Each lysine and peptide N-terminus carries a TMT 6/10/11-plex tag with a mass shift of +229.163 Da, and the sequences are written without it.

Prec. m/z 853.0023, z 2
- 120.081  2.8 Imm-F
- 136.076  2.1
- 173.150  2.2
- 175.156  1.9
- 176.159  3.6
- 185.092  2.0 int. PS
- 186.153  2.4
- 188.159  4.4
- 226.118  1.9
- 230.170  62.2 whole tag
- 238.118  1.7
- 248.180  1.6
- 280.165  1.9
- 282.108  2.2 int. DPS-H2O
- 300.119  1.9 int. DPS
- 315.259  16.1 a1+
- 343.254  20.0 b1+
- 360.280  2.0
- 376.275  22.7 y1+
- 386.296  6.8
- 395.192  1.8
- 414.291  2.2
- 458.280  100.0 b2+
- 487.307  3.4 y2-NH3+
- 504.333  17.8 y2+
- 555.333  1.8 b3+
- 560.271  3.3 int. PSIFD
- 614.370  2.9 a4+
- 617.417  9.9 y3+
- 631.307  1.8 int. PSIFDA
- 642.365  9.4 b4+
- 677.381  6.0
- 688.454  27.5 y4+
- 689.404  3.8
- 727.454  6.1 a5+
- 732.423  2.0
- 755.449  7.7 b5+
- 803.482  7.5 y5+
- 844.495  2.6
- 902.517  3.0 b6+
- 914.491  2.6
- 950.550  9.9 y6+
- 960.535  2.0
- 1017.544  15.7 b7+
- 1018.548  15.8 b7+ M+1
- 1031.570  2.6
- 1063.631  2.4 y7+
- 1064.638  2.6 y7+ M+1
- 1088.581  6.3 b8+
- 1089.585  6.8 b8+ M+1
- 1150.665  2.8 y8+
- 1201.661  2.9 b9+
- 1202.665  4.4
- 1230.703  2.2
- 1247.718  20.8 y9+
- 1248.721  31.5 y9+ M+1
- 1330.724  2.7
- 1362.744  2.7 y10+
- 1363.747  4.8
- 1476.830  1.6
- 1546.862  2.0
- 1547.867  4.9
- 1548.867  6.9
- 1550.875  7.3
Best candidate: LDPSIFDALQK, 99%
Elemental formula: C73[13C]8H131N15[15N]2O22; Calculated monoisotopic mass: 1703.9864 Da; Precursor error: +2.2 ppm; Matched intensity: 83%; Bonds covered: 10 of 10; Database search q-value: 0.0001; Source protein: RuvB-like helicase 1 (pont, Q9VH07); Location: 172-182; Observed mass: 1703.990 Da

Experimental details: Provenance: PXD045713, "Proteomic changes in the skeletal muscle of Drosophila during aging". Origin (species): Drosophila melanogaster. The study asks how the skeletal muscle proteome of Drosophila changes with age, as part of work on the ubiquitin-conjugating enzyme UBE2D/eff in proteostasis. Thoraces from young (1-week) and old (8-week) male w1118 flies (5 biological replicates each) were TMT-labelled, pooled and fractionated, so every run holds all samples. Recorded for this sample: run type: fraction series; strain: w1118; material: thorax (skeletal muscle), male; mixed conditions: age 1 week and 8 weeks; fraction: 6. Protease for the digest: trypsin. For these measurements the instrument was Orbitrap Fusion and fragmentation was done by HCD.